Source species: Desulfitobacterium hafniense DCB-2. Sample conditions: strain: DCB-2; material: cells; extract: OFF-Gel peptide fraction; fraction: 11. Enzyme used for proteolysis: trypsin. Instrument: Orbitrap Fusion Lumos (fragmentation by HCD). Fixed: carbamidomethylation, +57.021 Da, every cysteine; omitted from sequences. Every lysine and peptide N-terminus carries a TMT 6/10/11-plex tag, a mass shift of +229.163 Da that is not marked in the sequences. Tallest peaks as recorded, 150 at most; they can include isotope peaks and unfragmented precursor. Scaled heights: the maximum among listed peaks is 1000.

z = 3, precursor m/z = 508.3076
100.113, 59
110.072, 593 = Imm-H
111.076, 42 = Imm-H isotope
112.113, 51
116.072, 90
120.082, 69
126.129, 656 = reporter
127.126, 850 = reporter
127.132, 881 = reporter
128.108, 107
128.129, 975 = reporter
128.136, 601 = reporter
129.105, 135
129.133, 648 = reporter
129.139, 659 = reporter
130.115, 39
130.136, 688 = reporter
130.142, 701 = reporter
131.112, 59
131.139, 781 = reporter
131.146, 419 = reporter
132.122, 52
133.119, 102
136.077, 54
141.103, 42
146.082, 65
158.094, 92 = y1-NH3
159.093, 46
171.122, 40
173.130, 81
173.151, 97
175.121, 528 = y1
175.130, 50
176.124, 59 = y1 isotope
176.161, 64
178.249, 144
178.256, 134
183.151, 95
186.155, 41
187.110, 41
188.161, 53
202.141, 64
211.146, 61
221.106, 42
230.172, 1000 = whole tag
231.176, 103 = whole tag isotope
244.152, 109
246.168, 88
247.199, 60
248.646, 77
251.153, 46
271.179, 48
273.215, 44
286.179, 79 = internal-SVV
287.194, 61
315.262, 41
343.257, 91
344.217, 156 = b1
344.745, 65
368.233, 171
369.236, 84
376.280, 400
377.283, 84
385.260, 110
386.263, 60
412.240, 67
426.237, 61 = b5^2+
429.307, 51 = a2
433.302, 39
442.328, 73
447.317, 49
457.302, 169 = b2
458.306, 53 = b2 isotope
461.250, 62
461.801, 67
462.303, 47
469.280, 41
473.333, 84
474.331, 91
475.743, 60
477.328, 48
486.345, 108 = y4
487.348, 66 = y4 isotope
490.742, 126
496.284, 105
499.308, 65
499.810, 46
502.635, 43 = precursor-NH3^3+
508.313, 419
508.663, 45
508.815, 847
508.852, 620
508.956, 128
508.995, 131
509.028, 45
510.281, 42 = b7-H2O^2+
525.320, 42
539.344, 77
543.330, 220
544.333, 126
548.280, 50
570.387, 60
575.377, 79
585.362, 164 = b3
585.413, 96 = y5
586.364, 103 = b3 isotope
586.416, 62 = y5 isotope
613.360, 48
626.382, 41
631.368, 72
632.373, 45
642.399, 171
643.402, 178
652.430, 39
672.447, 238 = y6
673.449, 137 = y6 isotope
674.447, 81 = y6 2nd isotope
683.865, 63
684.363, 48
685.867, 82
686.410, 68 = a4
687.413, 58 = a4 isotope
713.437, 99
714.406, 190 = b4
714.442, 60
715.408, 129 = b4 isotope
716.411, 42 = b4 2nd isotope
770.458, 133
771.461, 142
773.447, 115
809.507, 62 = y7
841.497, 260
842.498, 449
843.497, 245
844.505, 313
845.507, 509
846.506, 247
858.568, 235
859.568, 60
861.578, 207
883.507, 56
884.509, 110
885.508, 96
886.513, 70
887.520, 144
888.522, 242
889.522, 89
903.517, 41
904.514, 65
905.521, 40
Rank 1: NLQEHSVVLVR
Match probability: 99%
Explained intensity: 50%; From protein: Small ribosomal subunit protein uS12 (rpsL, B8G1W1); Position in protein: 87-97; Protein's organism: Desulfitobacterium hafniense; Observed mass: 1521.901 Da; Order not shown by the fragments: V8-V10